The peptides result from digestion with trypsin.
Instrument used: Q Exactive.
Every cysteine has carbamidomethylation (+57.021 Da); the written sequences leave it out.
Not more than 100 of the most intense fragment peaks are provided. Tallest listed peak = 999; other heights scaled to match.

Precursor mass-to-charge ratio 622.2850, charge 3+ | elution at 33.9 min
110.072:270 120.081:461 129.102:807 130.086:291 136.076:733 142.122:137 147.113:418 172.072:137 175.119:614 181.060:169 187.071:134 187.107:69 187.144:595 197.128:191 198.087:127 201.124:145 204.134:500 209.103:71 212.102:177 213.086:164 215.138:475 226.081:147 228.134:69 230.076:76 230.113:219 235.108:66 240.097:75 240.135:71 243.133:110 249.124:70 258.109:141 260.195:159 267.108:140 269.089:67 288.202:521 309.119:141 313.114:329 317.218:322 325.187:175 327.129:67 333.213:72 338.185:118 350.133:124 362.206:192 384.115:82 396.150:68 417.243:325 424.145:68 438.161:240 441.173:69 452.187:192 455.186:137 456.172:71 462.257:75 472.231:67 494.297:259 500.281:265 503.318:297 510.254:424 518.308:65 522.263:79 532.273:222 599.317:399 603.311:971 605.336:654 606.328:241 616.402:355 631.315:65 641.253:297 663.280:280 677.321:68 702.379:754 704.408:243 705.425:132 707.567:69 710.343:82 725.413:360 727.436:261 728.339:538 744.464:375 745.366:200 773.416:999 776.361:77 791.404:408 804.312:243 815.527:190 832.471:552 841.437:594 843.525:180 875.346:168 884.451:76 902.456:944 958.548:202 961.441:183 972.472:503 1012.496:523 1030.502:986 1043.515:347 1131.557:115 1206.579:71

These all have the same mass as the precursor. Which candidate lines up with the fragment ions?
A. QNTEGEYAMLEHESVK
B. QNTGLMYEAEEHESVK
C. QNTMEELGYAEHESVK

The answer is QNTEGEYAMLEHESVK, option A. Count of matched b and y ions: 9 for A, 4 for B and 5 for C.

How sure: 95%
Interpreted peaks: 129.102 -> y1-H2O | 136.076 -> imm(Y) | 841.437 -> y7 | 972.472 -> y8 | 147.113 -> y1 | 599.317 -> y5 | 1043.515 -> y9 | 641.253 -> b6-H2O | 130.086 -> y1-NH3 | 110.072 -> imm(H) | 804.312 -> b7-H2O | 875.346 -> b8-H2O | 226.081 -> b2-NH3 | 455.186 -> b4-H2O | 710.343 -> y6-H2O | 522.263 -> y9 2+ | 462.257 -> y4 | 333.213 -> y3 | 1206.579 -> y10 | 456.172 -> b4-NH3 | 327.129 -> b3-NH3